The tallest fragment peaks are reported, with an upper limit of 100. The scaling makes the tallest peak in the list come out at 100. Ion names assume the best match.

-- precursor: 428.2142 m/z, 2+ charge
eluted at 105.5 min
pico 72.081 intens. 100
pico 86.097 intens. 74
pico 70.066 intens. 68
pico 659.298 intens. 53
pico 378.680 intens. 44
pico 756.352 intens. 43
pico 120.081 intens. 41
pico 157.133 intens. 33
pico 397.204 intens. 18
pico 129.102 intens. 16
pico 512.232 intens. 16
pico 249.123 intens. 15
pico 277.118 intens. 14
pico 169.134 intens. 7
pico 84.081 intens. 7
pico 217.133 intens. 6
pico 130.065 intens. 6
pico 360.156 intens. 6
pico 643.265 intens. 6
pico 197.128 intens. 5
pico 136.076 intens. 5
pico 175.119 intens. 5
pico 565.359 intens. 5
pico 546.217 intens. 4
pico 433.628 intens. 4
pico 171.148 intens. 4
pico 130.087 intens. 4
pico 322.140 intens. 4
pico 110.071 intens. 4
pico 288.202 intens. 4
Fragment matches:
y1	175.12
y5	659.30
y6	756.35
y6 2+	378.68
b2	197.13
a2	169.13
Imm-P	70.07
Imm-V	72.08
Peptide call: VPEPEER
Reliability: 0.75
Measured neutral mass: 854.414 Da

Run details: The proteins had been digested by trypsin. Which instrument? Q Exactive Plus.